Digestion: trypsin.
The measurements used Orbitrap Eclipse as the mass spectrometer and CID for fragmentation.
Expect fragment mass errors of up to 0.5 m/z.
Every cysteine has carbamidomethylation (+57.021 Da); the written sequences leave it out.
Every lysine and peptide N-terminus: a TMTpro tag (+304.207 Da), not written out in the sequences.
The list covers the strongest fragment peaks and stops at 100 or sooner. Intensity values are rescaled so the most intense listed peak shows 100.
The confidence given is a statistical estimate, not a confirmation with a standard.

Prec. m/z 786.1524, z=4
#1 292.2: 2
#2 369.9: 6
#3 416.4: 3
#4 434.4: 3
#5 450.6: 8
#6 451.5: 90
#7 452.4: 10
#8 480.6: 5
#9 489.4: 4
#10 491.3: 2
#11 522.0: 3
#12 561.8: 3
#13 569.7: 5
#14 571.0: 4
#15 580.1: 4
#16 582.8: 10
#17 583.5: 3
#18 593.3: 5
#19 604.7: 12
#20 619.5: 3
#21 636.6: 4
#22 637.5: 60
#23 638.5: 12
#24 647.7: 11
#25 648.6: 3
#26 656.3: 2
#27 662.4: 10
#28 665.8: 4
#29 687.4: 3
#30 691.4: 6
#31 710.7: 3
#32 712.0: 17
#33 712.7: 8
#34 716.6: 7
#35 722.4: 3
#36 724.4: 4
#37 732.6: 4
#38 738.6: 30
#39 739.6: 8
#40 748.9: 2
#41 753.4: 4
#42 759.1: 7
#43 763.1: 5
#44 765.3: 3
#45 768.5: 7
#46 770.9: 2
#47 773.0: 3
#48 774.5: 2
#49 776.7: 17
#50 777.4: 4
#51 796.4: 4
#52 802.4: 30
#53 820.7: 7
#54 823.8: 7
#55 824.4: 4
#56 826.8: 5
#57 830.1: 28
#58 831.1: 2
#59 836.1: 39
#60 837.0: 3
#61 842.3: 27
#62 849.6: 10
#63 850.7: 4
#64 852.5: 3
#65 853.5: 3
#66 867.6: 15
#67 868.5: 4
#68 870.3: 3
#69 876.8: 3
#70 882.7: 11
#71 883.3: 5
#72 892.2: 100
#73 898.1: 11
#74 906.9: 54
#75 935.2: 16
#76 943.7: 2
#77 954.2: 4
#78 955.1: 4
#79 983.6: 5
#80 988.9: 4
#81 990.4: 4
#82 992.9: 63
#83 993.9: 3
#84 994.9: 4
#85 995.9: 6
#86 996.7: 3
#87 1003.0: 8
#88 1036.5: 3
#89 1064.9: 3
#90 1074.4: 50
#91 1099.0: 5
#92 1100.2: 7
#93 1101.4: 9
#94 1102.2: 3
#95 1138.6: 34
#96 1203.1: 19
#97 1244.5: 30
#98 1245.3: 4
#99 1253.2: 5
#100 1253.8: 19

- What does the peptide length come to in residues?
  Peptide length = 18 residues.

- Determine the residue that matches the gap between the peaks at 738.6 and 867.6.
  The residue mass of glutamate (E) is 129.0, which matches the gap of 129.0.

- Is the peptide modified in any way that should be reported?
  No modification to report.

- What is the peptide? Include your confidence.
  DALQKEEEMEGDYQETWK
P(correct): 99%

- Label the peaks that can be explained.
  451.5 y1, 637.5 y2, 738.6 y3, 867.6 y4, 491.3 b2, 732.6 b4, 582.8 b5++, 647.7 b6++, 712.0 b7++, 776.7 b8++, 842.3 b9++, 906.9 b10++, 935.2 b11++, 992.9 b12++, 1074.4 b13++, 1203.1 b15++, 1253.2 b16++, 619.5 y2-H2O, 849.6 y4-H2O, 452.4 y1 isotope, 638.5 y2 isotope, 739.6 y3 isotope, 850.7 y4-H2O isotope, 868.5 y4 isotope

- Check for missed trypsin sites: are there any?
  Count: 1. Location: after K5.

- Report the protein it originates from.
  Elongin-A (ELOA, Q14241), residues 100 to 117.

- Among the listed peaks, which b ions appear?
  b2, b4, b5, b6, b7, b8, b9, b10, b11, b12, b13, b15 and b16.